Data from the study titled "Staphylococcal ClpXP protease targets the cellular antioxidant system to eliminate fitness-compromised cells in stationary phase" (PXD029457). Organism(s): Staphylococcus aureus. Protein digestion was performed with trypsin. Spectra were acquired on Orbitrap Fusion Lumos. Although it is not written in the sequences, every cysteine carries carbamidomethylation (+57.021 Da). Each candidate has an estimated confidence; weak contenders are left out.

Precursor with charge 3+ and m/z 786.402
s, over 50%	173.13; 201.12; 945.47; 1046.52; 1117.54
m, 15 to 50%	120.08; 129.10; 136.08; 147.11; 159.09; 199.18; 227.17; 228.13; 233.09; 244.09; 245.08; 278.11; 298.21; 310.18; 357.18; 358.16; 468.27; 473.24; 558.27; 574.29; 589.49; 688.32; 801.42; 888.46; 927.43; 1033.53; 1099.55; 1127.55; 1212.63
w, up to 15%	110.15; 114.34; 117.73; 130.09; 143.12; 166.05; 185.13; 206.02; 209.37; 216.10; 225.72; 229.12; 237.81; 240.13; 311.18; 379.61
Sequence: SLLDELNVNELATGSLNTYYK
Estimated confidence: almost certain
Chemical formula: C104H165N25O37; Monoisotopic mass: 2356.1798 Da; Explained intensity: 76%; Backbone bonds with an ion: 13 of 20; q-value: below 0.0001; Protein match: Staphylococcal complement inhibitor (scn, Q931M7); Neutral mass: 2356.184 Da
Labelled peaks:
147.11 → y1 +K
310.18 → y2 +Y
473.24 → y3 +Y
574.29 → y4 +T
688.32 → y5 +N
801.42 → y6 +L
888.46 → y7 +S
945.47 → y8 +G
1046.52 → y9 +T
1117.54 → y10 +A
201.12 → b2 +SL
558.27 → b5 +LDE
1127.55 → b10
129.10 → y1-H2O
130.09 → y1-NH3
1099.55 → y10-H2O
1212.63 → y11-H2O
173.13 → a2
185.13 → int. LA
199.18 → int. LL-CO
216.10 → int. NT
227.17 → int. LL
228.13 → int. LN
229.12 → int. LD
244.09 → int. NE
245.08 → int. DE
357.18 → int. ELN
358.16 → int. LDE
136.08 → imm Y